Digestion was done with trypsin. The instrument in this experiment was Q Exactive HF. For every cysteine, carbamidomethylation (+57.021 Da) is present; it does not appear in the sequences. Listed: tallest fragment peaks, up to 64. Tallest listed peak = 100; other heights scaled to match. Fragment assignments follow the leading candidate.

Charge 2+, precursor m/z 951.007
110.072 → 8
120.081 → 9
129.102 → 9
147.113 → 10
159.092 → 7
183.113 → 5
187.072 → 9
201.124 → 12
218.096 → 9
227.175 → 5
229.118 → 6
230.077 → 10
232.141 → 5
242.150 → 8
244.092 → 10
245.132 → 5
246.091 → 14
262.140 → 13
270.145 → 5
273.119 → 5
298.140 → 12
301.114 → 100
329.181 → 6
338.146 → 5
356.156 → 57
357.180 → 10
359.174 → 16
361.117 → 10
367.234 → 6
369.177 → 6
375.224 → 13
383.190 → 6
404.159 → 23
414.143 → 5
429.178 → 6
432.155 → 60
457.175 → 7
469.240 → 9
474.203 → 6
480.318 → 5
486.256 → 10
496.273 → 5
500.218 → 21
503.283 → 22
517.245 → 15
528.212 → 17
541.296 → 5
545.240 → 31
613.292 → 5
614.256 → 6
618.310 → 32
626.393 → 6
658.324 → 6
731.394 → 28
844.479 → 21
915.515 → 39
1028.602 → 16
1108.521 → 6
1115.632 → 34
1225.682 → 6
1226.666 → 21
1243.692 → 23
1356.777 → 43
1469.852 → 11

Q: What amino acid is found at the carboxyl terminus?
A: K = lysine.

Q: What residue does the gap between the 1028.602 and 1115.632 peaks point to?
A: Peak-to-peak difference 87.030; matches serine (S), residue mass 87.032.

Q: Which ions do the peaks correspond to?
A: 129.102 y1-H2O, 147.113 y1, 183.113 int. SI-H2O, 187.072 b2, 201.124 int. SI, 218.096 int. NM-CO, 227.175 int. II, 229.118 int. LD, 230.077 int. DN, 242.150 int. IQ, 244.092 int. DQ, 245.132 int. MI, 246.091 int. NM, 262.140 y2, 273.119 a3, 301.114 b3, 329.181 int. IQS, 357.180 int. LDQ, 359.174 int. NMI, 361.117 int. DNM, 375.224 y3, 404.159 a4, 414.143 b4-H2O, 432.155 b4, 474.203 int. DNMI, 486.256 y4-NH3, 503.283 y4, 517.245 a5, 528.212 b5-NH3, 545.240 b5, 618.310 y5, 658.324 b6, 731.394 y6, 844.479 y7, 915.515 y8, 1028.602 y9, 1115.632 y10, 1225.682 y11-H2O, 1226.666 y11-NH3, 1243.692 y11, 1356.777 y12, 1469.852 y13

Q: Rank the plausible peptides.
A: ADNMIIQSIALLDQLDK, confident

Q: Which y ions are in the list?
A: y1, y2, y3, y4, y5, y6, y7, y8, y9, y10, y11, y12 and y13.

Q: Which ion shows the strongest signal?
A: You are looking at b3 at m/z 301.114, which corresponds to the first 3 residues (ADN), charge 1+.

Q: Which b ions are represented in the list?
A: b2, b3, b4, b5 and b6.

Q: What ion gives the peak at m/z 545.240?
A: Peak at m/z 545.240, assigned b5: the first 5 residues (ADNMI), charge 1+.